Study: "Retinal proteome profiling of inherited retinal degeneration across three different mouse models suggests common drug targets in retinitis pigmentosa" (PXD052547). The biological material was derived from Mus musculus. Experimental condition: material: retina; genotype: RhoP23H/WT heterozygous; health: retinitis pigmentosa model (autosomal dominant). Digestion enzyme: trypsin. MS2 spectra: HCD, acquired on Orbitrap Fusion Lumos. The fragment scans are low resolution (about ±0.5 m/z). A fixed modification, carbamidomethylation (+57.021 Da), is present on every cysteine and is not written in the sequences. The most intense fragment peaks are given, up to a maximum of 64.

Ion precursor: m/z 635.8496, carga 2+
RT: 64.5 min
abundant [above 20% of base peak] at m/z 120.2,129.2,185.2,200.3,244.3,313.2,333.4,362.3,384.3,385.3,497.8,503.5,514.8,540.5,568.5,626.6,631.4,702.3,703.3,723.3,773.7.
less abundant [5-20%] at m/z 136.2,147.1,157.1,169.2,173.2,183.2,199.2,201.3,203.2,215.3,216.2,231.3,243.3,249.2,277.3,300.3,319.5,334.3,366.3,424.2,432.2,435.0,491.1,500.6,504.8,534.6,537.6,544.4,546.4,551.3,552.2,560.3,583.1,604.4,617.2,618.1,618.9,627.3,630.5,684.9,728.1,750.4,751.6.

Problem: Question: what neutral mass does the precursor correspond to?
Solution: Multiplying (m/z − 1.00728) by 2 gives a neutral mass of 1269.685 Da.

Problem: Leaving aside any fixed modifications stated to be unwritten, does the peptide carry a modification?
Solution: Negative.

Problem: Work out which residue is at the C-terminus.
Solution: Arginine (R).

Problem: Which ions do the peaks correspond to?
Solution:
m/z 432.2: y4
m/z 560.3: y5
m/z 773.7: y7
m/z 129.2: b2
m/z 200.3: b3
m/z 313.2: b4
m/z 424.2: b5-NH3

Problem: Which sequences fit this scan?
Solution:
#1 GAALQGRGQTVGR, 98%

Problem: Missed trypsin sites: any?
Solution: 1 left uncut: after R7.